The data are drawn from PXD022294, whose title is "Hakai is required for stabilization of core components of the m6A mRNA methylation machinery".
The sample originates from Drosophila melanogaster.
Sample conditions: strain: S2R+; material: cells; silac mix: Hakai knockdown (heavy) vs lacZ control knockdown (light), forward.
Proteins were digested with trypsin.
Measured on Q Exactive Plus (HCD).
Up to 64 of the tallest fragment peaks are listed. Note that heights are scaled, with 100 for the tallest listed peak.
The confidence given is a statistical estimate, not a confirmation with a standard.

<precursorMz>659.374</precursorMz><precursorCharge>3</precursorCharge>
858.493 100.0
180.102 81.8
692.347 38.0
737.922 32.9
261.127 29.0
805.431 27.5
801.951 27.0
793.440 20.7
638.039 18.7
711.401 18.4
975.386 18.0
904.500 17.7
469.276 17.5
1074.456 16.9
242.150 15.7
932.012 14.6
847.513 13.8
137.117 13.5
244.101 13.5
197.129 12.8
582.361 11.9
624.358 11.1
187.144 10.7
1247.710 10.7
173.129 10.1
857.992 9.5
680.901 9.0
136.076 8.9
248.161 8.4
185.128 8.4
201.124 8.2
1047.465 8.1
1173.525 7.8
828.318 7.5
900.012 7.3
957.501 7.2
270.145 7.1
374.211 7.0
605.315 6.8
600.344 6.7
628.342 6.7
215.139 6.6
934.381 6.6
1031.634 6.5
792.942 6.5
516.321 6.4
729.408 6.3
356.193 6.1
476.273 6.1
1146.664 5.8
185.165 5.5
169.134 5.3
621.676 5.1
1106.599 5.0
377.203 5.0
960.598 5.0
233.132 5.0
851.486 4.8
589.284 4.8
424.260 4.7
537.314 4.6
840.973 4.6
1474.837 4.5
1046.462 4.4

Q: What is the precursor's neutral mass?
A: By the relation M = (m/z − 1.00728) × 3, M is 1975.100 Da.

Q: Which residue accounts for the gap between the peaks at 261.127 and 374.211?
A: The spacing of 113.084 matches leucine or isoleucine (L/I), whose residue mass is 113.084.

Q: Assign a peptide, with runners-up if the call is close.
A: IM(ox)LQNLTDALK(+8)EIGINR(+10)
Estimated probability: 0.99
Runners-up: none found

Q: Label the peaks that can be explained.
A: y15(2+) at 858.493 | y13(2+) at 737.922 | b2 at 261.127 | y14(2+) at 801.951 | y14-NH3(2+) at 793.440 | p-CH4SO(3+) at 638.039 | y6 at 711.401 | y4 at 469.276 | int(LQ) at 242.150 | y16(2+) at 932.012 | y7 at 847.513 | b2-CH4SO at 197.129 | y5 at 582.361 | y11(2+) at 624.358 | int(LT-CO) at 187.144 | y11 at 1247.710 | y12(2+) at 680.901 | y1 at 185.128 | y16-CH4SO(2+) at 900.012 | b3 at 374.211 | int(LT) at 215.139 | y9 at 1031.634 | y14-H2O(2+) at 792.942 | y9(2+) at 516.321 | int(LQN) at 356.193 | y10 at 1146.664 | y16(3+) at 621.676 | y8 at 960.598 | a2 at 233.132 | y7(2+) at 424.260 | y13 at 1474.837